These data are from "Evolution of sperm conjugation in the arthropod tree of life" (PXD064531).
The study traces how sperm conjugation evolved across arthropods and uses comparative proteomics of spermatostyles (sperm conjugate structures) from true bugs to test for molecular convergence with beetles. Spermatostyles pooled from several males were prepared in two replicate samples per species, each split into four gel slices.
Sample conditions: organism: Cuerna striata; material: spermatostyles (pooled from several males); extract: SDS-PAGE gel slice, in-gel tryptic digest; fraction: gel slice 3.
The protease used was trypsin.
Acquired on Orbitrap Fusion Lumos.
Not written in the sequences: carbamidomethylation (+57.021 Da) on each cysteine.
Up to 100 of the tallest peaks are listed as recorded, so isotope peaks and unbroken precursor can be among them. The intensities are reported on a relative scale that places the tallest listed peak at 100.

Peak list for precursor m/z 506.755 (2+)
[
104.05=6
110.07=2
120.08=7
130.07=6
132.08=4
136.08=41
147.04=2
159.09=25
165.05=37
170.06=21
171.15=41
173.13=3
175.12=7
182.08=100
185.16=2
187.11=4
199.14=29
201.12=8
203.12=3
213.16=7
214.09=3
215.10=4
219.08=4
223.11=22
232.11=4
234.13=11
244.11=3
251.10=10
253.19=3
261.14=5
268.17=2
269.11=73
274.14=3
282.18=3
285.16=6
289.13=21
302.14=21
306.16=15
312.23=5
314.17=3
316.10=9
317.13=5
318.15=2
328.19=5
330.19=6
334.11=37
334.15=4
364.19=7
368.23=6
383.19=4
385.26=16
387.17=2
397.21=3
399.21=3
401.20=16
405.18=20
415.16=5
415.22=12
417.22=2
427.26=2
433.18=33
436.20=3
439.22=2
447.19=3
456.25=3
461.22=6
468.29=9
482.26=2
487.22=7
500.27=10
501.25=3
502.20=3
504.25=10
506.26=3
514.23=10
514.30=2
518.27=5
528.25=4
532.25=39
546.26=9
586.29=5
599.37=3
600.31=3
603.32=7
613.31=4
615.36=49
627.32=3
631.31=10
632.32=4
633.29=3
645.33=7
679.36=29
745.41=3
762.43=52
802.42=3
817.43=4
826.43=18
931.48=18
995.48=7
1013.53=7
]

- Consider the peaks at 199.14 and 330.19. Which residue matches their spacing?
  A difference of 131.05 is observed; it matches methionine (M), residue mass 131.04.

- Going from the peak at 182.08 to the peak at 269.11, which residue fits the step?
  A difference of 87.03 is observed; it matches serine (S), residue mass 87.03.

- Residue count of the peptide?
  Peptide length = 9 residues.

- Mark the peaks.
  182.08 (y1 +Y); 269.11 (y2 +S); 199.14 (b2 +VV); 330.19 (b3 +M); 417.22 (b4 +S); 532.25 (b5 +D); 631.31 (b6 +V); 251.10 (y2-H2O); 364.19 (y3-H2O); 399.21 (b4-H2O); 514.23 (b5-H2O); 613.31 (b6-H2O); 171.15 (a2); 504.25 (a5); 603.32 (a6); 302.14 (int. SDV); 316.10 (int. MSD-H2O); 318.15 (int. VMS); 328.19 (int. DVL); 334.11 (int. MSD); 415.22 (int. SDVL); 433.18 (int. VMSD); 104.05 (imm. M); 136.08 (imm. Y)

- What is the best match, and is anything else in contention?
  #1 VVMSDVLSY (confidence 99%)

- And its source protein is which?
  Cytosol aminopeptidase domain-containing protein (g.27273, A0A1B6GLC1, Cuerna arida), residues 281 to 289.

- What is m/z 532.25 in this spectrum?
  That peak, m/z 532.25, is b5: the first 5 residues (VVMSD), charge 1+.

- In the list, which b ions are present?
  b2, b3, b4, b5 and b6.